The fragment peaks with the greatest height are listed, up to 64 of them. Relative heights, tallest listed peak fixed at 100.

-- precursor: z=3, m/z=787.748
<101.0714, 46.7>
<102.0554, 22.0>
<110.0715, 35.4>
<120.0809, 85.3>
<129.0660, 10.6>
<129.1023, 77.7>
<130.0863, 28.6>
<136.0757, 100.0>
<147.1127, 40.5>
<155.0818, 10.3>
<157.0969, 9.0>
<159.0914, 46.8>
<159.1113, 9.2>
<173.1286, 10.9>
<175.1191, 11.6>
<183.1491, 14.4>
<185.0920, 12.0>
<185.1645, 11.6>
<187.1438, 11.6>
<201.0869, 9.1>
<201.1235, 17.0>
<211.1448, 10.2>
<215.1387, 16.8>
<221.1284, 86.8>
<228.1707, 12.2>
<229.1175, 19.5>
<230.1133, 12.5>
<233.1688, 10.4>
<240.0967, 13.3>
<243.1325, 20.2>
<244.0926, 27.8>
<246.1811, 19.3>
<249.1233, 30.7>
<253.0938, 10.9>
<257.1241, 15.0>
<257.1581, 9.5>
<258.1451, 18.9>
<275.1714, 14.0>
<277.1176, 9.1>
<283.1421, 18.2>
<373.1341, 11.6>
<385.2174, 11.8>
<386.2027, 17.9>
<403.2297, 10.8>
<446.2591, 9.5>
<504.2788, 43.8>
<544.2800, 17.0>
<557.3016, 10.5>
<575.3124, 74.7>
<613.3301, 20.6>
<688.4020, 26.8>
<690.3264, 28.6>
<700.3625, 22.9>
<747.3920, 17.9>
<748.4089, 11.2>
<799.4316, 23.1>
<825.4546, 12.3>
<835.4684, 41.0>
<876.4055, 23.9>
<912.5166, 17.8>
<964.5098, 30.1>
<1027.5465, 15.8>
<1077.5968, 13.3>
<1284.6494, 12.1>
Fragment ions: y_1 +K 147.1127 | y_2 +Q 275.1714 | y_3 +Q 403.2297 | y_4 +T 504.2788 | y_5 +A 575.3124 | y_6 +I 688.4020 | y_7 +F 835.4684 | y_8 +E 964.5098 | y_9 +L 1077.5968 | b_2 +VK 228.1707 | b_6 700.3625 | b_7 +V 799.4316 | b_8 +L 912.5166 | b_9 +D 1027.5465 | b_11 +QE 1284.6494 | y_1-H2O 129.1023 | y_1-NH3 130.0863 | y_2-NH3 258.1451 | y_3-H2O 385.2174 | y_3-NH3 386.2027 | y_5-H2O 557.3016 | b_2-NH3 211.1448 | int(DQE) 373.1341 | immonium Q 101.0714 | immonium E 102.0554 | immonium F 120.0809
Hits:
1. VKTDQQVLDQELEFIATQQK (very high)
Molecular formula: C103H169N27O36
Share of listed intensity explained: 49%
Bond coverage: 14 of 19
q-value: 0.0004
Precursor neutral mass: 2360.222 Da
Order not fixed by the main ion series: V1-K2, T3-Q6, Q10-E11

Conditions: Biological source: Drosophila melanogaster. Proteins were subjected to digestion with trypsin. The peptide ions were fragmented by HCD; the mass spectrometer was Q Exactive.